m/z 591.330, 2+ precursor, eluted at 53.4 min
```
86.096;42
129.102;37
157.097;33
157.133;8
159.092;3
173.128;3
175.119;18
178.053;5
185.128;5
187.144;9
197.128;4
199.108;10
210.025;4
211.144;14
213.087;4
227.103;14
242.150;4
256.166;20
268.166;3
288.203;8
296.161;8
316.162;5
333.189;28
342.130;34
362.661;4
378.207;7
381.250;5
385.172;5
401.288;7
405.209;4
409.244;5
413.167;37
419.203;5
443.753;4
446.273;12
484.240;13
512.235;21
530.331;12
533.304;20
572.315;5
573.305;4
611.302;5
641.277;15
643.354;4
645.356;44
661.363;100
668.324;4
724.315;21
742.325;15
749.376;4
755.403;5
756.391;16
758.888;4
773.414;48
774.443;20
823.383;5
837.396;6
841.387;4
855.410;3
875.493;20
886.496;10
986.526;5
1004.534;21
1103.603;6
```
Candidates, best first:
1. (pyro)-QLALQDELLR [0.99]
Mods: cyclisation to pyroglutamate on the N-terminus
Chemical formula: C52H88N14O17
Backbone bonds with an ion: 7 of 9
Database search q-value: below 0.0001
Protein: Thyroid hormone receptor interactor 11 (Trip11, B2RY51)
Observed mass: 1180.645 Da
Residues the ladder does not order: Q1-A3
Explained peaks: 86.096 [immonium L/I], 175.119 [y1], 197.128 [a2], 268.166 [a3], 288.203 [y2], 296.161 [b3], 378.207 [y6-18^2], 381.250 [a4], 401.288 [y3], 409.244 [b4], 443.753 [y7^2], 530.331 [y4], 645.356 [y5], 755.403 [y6-18], 756.391 [y6-17], 773.414 [y6], 886.496 [y7]
Likely also present: GVVPEDAVETLAGSLGTR/3 at m/z 590.98, with 157.097 [b2], 256.166 [b3], 333.189 [y3], 446.273 [y4], 533.304 [y5], 661.363 [y7], 668.324 [b7], 774.443 [y8], 875.493 [y9], 1004.534 [y10], 1103.603 [y11]

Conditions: Sample species: Mus musculus. Conditions of this sample: material: keratinocytes; genotype: Cre-inducible TurboID-MAP3K1 transgenic. Proteolysis was carried out with trypsin. Recorded with HCD fragmentation (instrument: Orbitrap Eclipse).